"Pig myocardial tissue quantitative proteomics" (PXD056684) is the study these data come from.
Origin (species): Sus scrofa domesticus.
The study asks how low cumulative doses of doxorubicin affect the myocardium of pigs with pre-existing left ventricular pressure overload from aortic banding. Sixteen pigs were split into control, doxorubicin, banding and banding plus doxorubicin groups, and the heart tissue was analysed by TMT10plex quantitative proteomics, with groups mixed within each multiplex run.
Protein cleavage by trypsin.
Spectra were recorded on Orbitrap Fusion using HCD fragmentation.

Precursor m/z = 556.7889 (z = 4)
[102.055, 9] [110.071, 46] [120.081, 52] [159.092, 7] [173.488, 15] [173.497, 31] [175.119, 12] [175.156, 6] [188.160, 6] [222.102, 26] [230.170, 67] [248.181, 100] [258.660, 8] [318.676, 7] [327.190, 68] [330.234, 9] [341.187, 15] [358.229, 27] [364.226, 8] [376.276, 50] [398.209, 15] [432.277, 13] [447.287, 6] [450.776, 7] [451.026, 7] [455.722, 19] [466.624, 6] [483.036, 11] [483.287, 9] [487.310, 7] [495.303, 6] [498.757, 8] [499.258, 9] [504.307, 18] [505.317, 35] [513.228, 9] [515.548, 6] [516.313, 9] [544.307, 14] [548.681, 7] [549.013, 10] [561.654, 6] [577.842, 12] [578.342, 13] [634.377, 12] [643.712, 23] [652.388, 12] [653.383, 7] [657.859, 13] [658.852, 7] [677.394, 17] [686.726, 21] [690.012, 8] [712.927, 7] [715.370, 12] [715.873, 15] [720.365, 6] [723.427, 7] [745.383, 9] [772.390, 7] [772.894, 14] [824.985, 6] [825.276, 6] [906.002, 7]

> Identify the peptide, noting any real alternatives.
#1 [TMT6plex]-QWHNDC[Carbamidomethyl]FNC[Carbamidomethyl]K[TMT6plex]K[TMT6plex] (0.99)

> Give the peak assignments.
110.071 [imm(H)], 120.081 [imm(F)], 159.092 [imm(W)], 230.170 [whole tag], 330.234 [a1], 341.187 [b3++], 358.229 [b1], 376.276 [y1], 398.209 [b4++], 447.287 [y3++], 455.722 [b5++], 504.307 [y4++], 516.313 [a2], 544.307 [b2], 577.842 [y5++], 578.342 [y5++ iso1], 657.859 [y6++], 715.370 [y7++], 715.873 [y7++ iso1], 772.390 [y8++]